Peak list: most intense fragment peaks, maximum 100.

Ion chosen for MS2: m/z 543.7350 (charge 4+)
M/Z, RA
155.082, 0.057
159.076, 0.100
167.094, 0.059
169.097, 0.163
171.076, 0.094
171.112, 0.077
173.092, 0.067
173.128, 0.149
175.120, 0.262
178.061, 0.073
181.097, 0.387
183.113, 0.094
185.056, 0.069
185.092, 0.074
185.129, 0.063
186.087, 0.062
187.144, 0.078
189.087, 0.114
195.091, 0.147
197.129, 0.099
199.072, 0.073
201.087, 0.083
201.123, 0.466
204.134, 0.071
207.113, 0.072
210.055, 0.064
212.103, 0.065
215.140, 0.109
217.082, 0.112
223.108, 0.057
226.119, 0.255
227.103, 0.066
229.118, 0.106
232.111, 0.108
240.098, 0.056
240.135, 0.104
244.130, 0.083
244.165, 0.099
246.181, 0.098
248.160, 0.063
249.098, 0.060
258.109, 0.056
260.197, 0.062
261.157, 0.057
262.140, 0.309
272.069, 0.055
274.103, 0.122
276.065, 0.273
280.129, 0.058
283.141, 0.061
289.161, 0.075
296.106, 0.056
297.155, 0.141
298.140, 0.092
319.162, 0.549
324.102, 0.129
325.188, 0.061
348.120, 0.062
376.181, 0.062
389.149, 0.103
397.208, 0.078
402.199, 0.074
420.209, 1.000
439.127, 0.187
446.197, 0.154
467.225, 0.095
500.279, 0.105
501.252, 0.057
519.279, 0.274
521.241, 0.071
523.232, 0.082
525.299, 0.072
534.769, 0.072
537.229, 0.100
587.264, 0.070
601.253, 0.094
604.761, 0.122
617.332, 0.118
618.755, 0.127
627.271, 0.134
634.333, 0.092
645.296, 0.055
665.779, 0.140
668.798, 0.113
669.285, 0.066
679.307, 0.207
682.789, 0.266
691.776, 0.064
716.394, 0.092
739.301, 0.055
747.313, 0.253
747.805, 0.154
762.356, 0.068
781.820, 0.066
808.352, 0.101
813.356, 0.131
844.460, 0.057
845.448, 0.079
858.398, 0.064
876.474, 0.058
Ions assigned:
y4 420.21
y3 319.16
y2 262.14
y5 519.28
b10++ 682.79
b11++ 747.31
y6 679.31
b3 439.13
b2 324.10
b9++ 618.76
internal TGD 274.10
y11-H2O++ 668.80
internal C(+57.02)DL 389.15
y7 808.35
y2-H2O 244.13
y4-H2O 402.20
y14-H2O++ 858.40
a2 296.11
First choice: YC(+57.02)DLEHRDFQEC(+57.02)VTGDK (prob. 99%)
Calculated mass: 2170.9048 Da
Intensity explained: 33%
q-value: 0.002
Protein: NADH dehydrogenase [ubiquinone] iron-sulfur protein 5 (nduf-5, Q9N3D9)
Position in protein: 59-75
Organism: Caenorhabditis elegans

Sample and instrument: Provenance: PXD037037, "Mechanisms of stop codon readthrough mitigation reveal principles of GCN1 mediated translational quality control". Organisms in this study: Caenorhabditis elegans and Homo sapiens. Digestion of the proteins employed trypsin. Spectra were recorded on Q Exactive HF using HCD fragmentation.